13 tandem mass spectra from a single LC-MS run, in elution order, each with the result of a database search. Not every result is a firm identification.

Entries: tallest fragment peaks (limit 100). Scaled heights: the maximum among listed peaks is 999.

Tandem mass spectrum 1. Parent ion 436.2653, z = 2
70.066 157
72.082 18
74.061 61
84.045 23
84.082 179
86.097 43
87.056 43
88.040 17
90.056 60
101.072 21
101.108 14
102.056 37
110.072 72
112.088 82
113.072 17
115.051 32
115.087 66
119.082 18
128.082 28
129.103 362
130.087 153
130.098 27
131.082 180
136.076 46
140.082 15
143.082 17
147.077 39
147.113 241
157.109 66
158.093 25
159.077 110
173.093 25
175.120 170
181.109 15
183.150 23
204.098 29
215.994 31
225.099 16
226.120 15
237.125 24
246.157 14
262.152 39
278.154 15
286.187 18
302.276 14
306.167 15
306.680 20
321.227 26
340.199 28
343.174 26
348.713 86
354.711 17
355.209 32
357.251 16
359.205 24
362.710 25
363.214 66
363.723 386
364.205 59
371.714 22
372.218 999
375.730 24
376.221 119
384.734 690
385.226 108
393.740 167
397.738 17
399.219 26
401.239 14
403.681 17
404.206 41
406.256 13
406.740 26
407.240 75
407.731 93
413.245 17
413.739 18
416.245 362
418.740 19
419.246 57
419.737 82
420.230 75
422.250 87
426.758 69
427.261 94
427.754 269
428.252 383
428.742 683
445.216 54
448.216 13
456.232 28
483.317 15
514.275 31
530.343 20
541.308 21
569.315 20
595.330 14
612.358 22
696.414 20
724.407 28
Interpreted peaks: 147.113 y1 | 530.343 y4 | 456.232 b4 | 569.315 b5 | 363.214 b6++ | 129.103 y1-H2O | 130.087 y1-NH3 | 286.187 y2-NH3 | 427.261 precursor-H2O++ | 427.754 precursor-NH3++ | 84.082 imm(K-NH3) | 86.097 imm(L/I) | 87.056 imm(N) | 101.108 imm(K) | 112.088 imm(R-NH3)
Likeliest peptide: RANNIRK (confidence 50%)

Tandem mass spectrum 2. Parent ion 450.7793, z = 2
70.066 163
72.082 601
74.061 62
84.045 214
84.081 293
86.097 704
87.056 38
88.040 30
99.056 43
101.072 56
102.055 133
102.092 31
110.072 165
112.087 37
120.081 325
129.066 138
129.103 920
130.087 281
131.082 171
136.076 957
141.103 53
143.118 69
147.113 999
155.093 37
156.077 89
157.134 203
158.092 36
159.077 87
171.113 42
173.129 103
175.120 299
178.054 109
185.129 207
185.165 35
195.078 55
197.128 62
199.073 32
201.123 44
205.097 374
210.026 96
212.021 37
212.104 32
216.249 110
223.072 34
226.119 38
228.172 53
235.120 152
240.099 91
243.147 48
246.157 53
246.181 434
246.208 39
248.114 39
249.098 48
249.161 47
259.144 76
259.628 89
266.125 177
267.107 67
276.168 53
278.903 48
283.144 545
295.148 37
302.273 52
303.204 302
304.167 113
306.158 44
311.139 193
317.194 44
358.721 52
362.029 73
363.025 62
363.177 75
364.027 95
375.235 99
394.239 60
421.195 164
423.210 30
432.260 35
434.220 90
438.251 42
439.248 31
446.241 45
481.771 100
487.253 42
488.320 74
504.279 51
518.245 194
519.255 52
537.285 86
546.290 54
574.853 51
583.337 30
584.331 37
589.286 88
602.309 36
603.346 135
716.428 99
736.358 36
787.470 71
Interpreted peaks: 175.120 y1 | 375.235 y3 | 488.320 y4 | 603.346 y5 | 716.428 y6 | 358.721 y6++ | 787.470 y7 | 394.239 y7++ | 185.129 b2 | 158.092 y1-NH3 | 157.134 a2 | 86.097 imm(L/I) | 88.040 imm(D) | 112.087 imm(R-NH3)
Likeliest peptide: LALDLLSR (confidence 85%)
Error: +0.0 ppm | Backbone bonds with an ion: 6 of 7

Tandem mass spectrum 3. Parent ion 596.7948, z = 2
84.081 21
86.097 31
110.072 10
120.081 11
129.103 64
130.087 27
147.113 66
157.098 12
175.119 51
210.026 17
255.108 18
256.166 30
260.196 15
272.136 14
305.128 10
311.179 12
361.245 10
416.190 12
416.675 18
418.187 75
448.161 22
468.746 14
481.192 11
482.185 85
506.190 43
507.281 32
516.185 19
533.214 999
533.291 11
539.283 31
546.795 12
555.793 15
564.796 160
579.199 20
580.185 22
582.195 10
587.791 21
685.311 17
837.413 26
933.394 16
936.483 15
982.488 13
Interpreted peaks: 147.113 y1 | 260.196 y2 | 361.245 y3 | 539.283 y9++ | 685.311 b6 | 416.675 b7++ | 933.394 b8 | 129.103 y1-H2O | 130.087 y1-NH3 | 507.281 y9-CH4SO++ | 564.796 precursor-CH4SO++ | 587.791 precursor-H2O++ | 84.081 imm(K-NH3) | 86.097 imm(L/I)
Likeliest peptide: DR[+14.0157]PC[+57.0215]AAM[+15.9949]TLK (confidence 80%)

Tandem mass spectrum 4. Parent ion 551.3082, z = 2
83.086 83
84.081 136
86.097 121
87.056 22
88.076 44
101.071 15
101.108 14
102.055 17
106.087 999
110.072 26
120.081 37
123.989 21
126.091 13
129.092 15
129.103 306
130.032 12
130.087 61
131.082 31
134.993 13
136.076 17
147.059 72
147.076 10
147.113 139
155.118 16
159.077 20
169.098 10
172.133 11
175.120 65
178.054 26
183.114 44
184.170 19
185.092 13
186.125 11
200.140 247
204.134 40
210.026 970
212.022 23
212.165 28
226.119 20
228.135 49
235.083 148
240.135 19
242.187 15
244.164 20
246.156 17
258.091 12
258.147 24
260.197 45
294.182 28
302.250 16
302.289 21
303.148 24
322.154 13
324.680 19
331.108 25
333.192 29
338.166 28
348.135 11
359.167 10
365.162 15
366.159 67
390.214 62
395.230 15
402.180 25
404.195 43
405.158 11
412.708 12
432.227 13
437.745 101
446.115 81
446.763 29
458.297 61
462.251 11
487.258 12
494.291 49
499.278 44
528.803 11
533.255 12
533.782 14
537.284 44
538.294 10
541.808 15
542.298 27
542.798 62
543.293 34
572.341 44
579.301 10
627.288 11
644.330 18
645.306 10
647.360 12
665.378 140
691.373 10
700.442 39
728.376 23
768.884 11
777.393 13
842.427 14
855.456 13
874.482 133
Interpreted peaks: 147.113 y1 | 260.197 y2 | 458.297 y4 | 572.341 y5 | 874.482 y7 | 437.745 y7++ | 494.291 y8++ | 228.135 b2 | 842.427 b7 | 129.103 y1-H2O | 130.087 y1-NH3 | 242.187 y2-H2O | 627.288 b5-NH3 | 412.708 b7-H2O++ | 87.056 a1 | 200.140 a2 | 542.298 precursor-H2O++ | 542.798 precursor-NH3++ | 84.081 imm(K-NH3) | 86.097 imm(L/I) | 101.108 imm(K)
Likeliest peptide: NLC[+57.0215]K[+14.0157]NPTLK (confidence 90%)
Error: +0.6 ppm | Backbone bonds with an ion: 6 of 8

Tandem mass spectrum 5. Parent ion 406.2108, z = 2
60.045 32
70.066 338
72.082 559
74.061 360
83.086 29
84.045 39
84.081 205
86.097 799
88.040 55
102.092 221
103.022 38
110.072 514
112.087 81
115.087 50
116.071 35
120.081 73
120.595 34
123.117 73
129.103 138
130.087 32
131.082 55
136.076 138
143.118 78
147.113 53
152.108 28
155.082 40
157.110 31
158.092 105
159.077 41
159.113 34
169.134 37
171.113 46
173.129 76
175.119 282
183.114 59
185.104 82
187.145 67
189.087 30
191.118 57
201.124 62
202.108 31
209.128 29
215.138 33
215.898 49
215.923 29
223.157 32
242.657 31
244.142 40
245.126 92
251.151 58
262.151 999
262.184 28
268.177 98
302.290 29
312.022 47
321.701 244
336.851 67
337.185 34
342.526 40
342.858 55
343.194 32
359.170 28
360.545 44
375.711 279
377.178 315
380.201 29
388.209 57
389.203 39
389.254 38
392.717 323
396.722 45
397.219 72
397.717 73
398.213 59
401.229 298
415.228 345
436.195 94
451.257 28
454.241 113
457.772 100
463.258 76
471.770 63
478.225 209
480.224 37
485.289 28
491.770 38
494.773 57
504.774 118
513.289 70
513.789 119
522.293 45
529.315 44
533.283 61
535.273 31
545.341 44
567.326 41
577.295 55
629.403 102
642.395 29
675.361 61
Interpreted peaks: no ion series assigned
Likeliest peptide: not identified

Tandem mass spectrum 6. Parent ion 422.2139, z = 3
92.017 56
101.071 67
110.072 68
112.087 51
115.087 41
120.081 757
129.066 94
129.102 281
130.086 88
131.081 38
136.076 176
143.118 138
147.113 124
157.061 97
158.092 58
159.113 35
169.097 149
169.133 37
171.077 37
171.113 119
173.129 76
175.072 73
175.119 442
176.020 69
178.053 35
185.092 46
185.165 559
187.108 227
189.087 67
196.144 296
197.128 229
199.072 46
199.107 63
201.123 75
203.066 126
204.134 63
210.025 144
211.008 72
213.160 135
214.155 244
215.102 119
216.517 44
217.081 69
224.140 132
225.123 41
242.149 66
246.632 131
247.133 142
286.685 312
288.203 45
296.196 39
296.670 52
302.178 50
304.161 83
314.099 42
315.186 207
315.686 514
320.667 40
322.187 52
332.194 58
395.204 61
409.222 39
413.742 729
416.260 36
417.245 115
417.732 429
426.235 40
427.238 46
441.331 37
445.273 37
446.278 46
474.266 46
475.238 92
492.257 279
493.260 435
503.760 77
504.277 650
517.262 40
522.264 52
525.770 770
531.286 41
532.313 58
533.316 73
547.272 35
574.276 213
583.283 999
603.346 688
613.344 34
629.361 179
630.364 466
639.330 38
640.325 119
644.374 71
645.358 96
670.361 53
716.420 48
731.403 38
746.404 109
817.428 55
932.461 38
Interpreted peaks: 175.119 y1 | 288.203 y2 | 416.260 y3 | 286.685 y4++ | 417.732 y6++ | 525.770 y8++ | 583.283 y9++ | 215.102 b2 | 158.092 y1-NH3 | 670.361 y5-NH3 | 817.428 y6-NH3 | 409.222 y6-NH3++ | 932.461 y7-NH3 | 517.262 y8-NH3++ | 574.276 y9-H2O++ | 187.108 a2 | 101.071 imm(Q) | 112.087 imm(R-NH3) | 120.081 imm(F)
Likeliest peptide: VDTDFDRQIR (confidence 99%)
Error: -0.7 ppm | Backbone bonds with an ion: 7 of 9

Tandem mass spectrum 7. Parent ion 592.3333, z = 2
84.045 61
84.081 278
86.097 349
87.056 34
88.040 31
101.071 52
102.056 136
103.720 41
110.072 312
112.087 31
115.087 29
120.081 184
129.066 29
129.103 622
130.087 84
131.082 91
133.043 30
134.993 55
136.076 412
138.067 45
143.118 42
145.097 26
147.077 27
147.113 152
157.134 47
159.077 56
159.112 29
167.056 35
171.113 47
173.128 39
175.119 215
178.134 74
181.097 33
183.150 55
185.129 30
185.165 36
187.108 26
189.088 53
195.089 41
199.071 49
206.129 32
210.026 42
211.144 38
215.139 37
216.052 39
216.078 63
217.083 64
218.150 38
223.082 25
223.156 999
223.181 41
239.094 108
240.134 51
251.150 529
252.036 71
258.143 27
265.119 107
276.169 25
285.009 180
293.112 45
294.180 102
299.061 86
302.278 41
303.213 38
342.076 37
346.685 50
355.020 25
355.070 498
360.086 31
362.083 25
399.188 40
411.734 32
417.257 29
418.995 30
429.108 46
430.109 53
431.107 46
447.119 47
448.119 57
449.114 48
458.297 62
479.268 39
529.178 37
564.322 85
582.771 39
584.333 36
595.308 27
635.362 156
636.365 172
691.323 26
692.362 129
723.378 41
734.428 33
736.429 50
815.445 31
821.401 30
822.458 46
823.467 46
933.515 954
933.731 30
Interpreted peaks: no ion series assigned
Likeliest peptide: no reliable match

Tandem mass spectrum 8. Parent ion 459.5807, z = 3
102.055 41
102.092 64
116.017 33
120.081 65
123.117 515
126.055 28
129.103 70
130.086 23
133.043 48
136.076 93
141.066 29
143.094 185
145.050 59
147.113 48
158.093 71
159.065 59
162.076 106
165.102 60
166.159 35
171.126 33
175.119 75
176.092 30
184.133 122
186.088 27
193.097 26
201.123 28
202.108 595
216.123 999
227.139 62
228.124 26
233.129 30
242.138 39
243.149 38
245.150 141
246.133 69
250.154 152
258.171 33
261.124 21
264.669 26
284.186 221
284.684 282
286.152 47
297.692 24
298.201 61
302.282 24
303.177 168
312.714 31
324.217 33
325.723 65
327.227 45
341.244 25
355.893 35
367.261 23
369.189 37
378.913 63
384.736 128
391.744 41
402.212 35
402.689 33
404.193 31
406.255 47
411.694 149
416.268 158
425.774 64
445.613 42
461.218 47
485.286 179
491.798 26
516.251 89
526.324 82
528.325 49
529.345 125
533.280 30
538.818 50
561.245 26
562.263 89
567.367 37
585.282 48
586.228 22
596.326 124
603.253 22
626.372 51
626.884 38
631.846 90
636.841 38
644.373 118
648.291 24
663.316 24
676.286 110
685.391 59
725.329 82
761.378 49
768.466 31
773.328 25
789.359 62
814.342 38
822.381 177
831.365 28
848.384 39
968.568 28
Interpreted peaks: no ion series assigned
Likeliest peptide: unassigned

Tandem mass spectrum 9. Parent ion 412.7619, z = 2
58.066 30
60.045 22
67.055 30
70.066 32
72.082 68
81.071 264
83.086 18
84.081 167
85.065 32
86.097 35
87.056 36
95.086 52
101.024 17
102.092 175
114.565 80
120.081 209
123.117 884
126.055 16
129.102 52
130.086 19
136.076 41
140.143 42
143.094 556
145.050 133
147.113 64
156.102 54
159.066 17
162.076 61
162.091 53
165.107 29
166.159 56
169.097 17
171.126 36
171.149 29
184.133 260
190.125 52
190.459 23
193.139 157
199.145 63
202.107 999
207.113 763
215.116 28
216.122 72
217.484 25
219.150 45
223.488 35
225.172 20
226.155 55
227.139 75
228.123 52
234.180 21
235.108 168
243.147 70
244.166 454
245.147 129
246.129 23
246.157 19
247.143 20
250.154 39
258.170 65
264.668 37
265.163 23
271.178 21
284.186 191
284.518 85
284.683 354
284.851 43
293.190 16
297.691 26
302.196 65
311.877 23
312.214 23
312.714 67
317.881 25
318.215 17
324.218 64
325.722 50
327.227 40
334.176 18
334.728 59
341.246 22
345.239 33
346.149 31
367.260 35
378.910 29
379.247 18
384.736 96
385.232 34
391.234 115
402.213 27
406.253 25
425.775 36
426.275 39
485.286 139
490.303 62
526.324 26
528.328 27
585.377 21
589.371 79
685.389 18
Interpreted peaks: no ion series assigned
Likeliest peptide: unassigned

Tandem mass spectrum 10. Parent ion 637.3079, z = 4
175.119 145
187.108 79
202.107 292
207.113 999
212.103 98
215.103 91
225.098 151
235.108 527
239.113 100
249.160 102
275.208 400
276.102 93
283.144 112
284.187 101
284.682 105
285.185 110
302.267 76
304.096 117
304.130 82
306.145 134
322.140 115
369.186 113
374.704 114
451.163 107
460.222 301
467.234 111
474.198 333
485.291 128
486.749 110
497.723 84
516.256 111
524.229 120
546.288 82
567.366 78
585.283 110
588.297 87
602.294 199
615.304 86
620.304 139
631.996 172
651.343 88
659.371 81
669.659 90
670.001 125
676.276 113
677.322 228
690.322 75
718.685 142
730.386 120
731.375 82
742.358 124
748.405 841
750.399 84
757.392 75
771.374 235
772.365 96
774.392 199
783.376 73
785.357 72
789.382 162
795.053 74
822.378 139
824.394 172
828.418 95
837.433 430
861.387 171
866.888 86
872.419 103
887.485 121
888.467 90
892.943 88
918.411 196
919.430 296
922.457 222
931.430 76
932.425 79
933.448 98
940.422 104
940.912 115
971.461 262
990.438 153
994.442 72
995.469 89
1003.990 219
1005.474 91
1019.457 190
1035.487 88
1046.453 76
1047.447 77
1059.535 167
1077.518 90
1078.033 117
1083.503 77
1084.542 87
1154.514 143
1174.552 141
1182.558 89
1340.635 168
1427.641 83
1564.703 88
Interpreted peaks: 275.208 y2 | 651.343 y6 | 748.405 y7 | 374.704 y7++ | 486.749 y9++ | 922.457 y17++ | 615.304 y17+++ | 1003.990 y18++ | 669.659 y18+++ | 1077.518 y19++ | 718.685 y19+++ | 742.358 y20+++ | 771.374 y21+++ | 795.053 y22+++ | 235.108 b2 | 322.140 b3 | 187.108 y3-NH3++ | 730.386 y7-H2O | 731.375 y7-NH3 | 995.469 y18-NH3++ | 304.130 b3-H2O | 822.378 b15-H2O++ | 207.113 a2 | 306.145 int SAF | 474.198 int PGFGD | 516.256 int PFRD | 602.294 int PGFGDK
Likeliest peptide: YASAFYGPFRDALDSHPGFGDKK (confidence 90%)
Error: -0.1 ppm | Backbone bonds with an ion: 10 of 22

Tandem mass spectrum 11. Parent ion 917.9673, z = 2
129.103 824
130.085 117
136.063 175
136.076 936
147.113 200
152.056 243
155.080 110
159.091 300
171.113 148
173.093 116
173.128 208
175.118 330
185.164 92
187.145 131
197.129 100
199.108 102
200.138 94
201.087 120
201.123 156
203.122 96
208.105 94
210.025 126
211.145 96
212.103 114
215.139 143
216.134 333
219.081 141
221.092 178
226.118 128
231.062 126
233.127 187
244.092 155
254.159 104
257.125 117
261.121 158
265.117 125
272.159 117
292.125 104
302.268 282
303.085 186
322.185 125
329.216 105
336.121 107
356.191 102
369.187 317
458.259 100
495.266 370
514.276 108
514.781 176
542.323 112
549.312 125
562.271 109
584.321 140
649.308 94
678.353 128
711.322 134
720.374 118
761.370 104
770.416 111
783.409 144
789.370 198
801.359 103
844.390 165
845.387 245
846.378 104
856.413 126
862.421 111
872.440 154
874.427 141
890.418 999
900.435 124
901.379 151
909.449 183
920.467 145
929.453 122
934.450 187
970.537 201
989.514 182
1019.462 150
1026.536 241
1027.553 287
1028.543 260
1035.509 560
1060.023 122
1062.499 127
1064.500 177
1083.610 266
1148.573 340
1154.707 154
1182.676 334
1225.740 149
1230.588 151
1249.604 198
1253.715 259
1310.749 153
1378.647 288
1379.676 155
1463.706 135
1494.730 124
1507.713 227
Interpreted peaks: no ion series assigned
Likeliest peptide: not identified

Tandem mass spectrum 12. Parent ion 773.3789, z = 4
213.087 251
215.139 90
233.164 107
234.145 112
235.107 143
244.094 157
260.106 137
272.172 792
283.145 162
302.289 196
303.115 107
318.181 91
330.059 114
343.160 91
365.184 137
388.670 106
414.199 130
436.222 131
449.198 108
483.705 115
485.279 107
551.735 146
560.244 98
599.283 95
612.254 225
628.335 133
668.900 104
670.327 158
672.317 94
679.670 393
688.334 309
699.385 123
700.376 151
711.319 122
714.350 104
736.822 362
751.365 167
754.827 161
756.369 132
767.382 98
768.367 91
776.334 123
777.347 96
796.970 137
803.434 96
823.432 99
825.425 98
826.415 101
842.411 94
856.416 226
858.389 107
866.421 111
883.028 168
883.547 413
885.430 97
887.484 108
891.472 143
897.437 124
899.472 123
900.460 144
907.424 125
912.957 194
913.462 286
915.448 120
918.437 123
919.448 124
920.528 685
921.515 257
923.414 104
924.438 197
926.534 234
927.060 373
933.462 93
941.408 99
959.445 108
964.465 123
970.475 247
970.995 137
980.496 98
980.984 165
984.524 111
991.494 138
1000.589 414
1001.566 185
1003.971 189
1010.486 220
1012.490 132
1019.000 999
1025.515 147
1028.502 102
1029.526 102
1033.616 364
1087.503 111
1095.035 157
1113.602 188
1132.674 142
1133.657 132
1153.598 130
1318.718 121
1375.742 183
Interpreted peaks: 234.145 y2 | 365.184 y3 | 436.222 y4 | 599.283 y5 | 670.327 y6 | 897.437 y8 | 1025.515 y9 | 1153.598 y10 | 856.416 y15++ | 912.957 y16++ | 913.462 y16++ iso1
Likeliest peptide: VTQGC[+57.0215]FSFLPD[+14.0157]LSDDQIKQQVAYAMSK (confidence 55%) / VTQGC[+57.0215]FSFLPDLSDDQIK[+14.0157]QQVAYAMSK (confidence 25%)
The peaks do not settle the modification site.

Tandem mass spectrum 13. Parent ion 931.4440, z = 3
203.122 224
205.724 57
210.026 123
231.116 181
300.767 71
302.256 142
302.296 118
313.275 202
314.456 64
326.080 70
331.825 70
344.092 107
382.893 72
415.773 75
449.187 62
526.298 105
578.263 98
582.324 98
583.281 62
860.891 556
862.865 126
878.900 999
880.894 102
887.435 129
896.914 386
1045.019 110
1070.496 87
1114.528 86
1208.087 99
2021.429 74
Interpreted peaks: no ion series assigned
Likeliest peptide: unknown

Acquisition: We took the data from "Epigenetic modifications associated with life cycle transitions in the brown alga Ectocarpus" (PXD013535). The sample analysed here came from Ectocarpus siliculosus. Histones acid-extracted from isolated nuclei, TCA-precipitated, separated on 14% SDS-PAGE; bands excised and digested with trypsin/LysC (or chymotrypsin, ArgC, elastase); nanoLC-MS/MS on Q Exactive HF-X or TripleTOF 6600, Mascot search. Sample details: strain: Ec32; material: histones from isolated nuclei; extract: acid-extracted histones, SDS-PAGE gel band, protease digest. Peptides were produced with trypsin as the protease. Instrument used: Q Exactive HF-X. Fragmentation used: HCD.